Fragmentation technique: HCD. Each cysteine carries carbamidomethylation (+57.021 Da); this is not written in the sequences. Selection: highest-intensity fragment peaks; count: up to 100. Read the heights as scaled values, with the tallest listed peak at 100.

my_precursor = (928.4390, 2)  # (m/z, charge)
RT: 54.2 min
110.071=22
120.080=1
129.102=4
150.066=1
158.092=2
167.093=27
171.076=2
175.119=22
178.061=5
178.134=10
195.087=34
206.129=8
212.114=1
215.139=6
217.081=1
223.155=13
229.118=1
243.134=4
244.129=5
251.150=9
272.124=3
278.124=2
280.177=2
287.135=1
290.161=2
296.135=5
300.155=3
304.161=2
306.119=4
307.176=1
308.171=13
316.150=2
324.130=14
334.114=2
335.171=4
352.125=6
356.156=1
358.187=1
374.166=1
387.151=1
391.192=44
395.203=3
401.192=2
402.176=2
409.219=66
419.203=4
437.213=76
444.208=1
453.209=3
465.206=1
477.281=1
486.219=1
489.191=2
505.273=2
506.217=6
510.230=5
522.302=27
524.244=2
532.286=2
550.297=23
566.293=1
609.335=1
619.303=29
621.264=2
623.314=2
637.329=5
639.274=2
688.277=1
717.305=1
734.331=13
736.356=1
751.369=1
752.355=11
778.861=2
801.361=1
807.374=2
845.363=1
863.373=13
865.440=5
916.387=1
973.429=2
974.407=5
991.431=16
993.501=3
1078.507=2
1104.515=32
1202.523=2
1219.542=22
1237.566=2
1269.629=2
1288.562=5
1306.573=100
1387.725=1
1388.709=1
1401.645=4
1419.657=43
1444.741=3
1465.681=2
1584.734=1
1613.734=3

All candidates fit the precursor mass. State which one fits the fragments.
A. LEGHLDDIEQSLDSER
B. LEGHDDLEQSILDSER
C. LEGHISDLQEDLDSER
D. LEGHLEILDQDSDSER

LEGHISDLQEDLDSER, option C.

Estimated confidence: almost certain, 99%
Fragment ions: 175.119 = y1, 304.161 = y2, 391.192 = y3, 506.217 = y4, 619.303 = y5, 734.331 = y6, 863.373 = y7, 991.431 = y8, 1104.515 = y9, 1219.542 = y10, 1306.573 = y11, 1419.657 = y12, 778.861 = y13²⁺, 1613.734 = y14, 807.374 = y14²⁺, 243.134 = b2, 300.155 = b3, 437.213 = b4, 550.297 = b5, 637.329 = b6, 752.355 = b7, 865.440 = b8, 993.501 = b9, 1237.566 = b11, 1465.681 = b13, 158.092 = y1-NH3, 287.135 = y2-NH3, 374.166 = y3-NH3, 489.191 = y4-NH3, 717.305 = y6-NH3, 845.363 = y7-H2O, 973.429 = y8-H2O, 974.407 = y8-NH3, 1202.523 = y10-NH3, 1288.562 = y11-H2O, 1401.645 = y12-H2O, 419.203 = b4-H2O, 532.286 = b5-H2O, 215.139 = a2, 409.219 = a4, 522.302 = a5, 609.335 = a6, 167.093 = internal GH-CO, 195.087 = internal GH, 217.081 = internal SE, 223.155 = internal HI-CO, 229.118 = internal DL, 251.150 = internal HI, 306.119 = internal EGH-H2O, 308.171 = internal GHI, 316.150 = internal ISD, 324.130 = internal EGH, 395.203 = internal GHIS, 444.208 = internal SDLQ, 453.209 = internal HISD, 486.219 = internal DLQE, 110.071 = immonium H